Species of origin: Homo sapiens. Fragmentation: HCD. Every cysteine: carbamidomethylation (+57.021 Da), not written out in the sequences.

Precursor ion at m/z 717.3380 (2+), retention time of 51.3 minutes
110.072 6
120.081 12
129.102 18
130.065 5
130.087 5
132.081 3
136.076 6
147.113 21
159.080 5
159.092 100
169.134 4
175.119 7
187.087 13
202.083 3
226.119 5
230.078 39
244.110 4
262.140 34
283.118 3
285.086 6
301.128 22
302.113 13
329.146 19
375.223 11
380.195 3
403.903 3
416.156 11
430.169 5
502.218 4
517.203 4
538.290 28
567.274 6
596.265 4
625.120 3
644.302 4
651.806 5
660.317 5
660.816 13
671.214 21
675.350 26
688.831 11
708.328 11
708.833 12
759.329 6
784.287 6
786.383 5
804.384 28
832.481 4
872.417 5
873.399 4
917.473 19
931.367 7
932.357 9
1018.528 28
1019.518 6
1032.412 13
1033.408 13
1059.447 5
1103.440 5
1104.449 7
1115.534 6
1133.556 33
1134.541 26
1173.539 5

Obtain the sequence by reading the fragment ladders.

Neutral mass 1432.661 Da (precursor m/z 717.3380, 2+).

The y-ion series, read from the C-terminus, with a start of 19.018 (water plus a proton):
y1 147.113: +128.095 = K
y2 262.140: +115.027 = D
y3 375.223: +113.083 = L/I
y4 538.290: +163.067 = Y
y5 675.350: +137.060 = H
y6 804.384: +129.034 = E
y7 917.473: +113.089 = L/I
y8 1018.528: +101.055 = T
y9 1133.556: +115.028 = D
From: last y ion; to: whole peptide (MH+); difference: 300.11 = a gap that could be H + Y, or N + W

Reading the b ions from the N-terminus, with a proton (1.007) as the start:
b 301.128: +300.121 = a gap that could be H + Y, or N + W
b 416.156: +115.028 = D
b 517.203: +101.047 = T
b 759.329: +242.126 = a gap that could be E + L/I, or K + N
b 1059.447: +300.118 = a gap that could be H + Y, or N + W
Remaining mass between the last b ion and MH+ - H2O: 356.21 = a gap that this step does not resolve

From these steps alone: <gap 300.121>DTLEHYLDK. I and L are not distinguished.

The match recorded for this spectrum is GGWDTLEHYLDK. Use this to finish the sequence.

- GGW: calculated 300.122, observed 300.121
Its calculated mass is 1432.662 Da, and the precursor gives 1432.661.

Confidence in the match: 0.99
Labelled peaks: 147.113 y1 +K, 262.140 y2 +D, 375.223 y3 +L, 538.290 y4 +Y, 675.350 y5 +H, 804.384 y6 +E, 917.473 y7 +L, 1018.528 y8 +T, 1133.556 y9 +D, 567.274 y9++, 660.317 y10++ +W, 688.831 y11++ +G, 301.128 b3 +GGW, 416.156 b4 +D, 517.203 b5 +T, 759.329 b7 +LE, 1059.447 b9 +HY, 129.102 y1-H2O, 130.087 y1-NH3, 786.383 y6-H2O, 1115.534 y9-H2O, 651.806 y10-NH3++, 283.118 b3-H2O, 708.328 prec-H2O++, 708.833 prec-NH3++, 244.110 int GW, 302.113 int WD, 380.195 int LEH, 430.169 int EHY, 110.072 H immonium, 136.076 Y immonium, 159.092 W immonium